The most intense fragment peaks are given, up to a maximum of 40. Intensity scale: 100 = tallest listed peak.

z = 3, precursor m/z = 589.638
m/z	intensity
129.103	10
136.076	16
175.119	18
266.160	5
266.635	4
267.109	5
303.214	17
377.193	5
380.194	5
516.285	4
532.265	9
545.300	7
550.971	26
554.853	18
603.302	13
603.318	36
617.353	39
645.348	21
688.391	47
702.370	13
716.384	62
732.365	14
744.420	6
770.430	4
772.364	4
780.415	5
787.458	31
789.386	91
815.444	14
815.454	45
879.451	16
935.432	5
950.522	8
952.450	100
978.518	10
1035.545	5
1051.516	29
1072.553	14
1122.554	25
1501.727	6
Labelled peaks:
ion	m/z
y8	952.450
y7	789.386
b6	716.384
a6	688.391
b7	815.454
a5	617.353
y5	603.318
a7	787.458
y9	1051.516
y10	1122.554
b5	645.348
y1	175.119
y2	303.214
imm. Y	136.076
y6	732.365
b8	978.518
b4	532.265
a8	950.522
int EH	267.109
b3-H2O	377.193
int EHI	380.194
b2	266.160
b9	1035.545
y7-NH3	772.364
b4^2	266.635
Sequence: HKEHIAVYGEGNEKR
Certainty: secure, 99%
Mods: none
Formula: C76H119N25O24
Theoretical neutral mass: 1765.8860 Da
Backbone bonds with an ion: 10 of 14
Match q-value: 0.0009
Organism: Sordaria macrospora
Stretches of unproven order: H1-K2, E3-H4, G11-E13

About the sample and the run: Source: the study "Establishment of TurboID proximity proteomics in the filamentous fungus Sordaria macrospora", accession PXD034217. The sample was taken from Sordaria macrospora. Sample conditions: material: mycelium; medium: Sordaria Westergaard's medium with 50 nM biotin and 40 mg/L arginine; time: 4 days growth; treatment: biotin boost 10 µM, 30 min; extract: biotin affinity purification (Strep-Tactin). The digesting enzyme was trypsin. The instrument was Q Exactive HF. Fragment m/z values are singly charged equivalents where a charge could be assigned, and as recorded otherwise.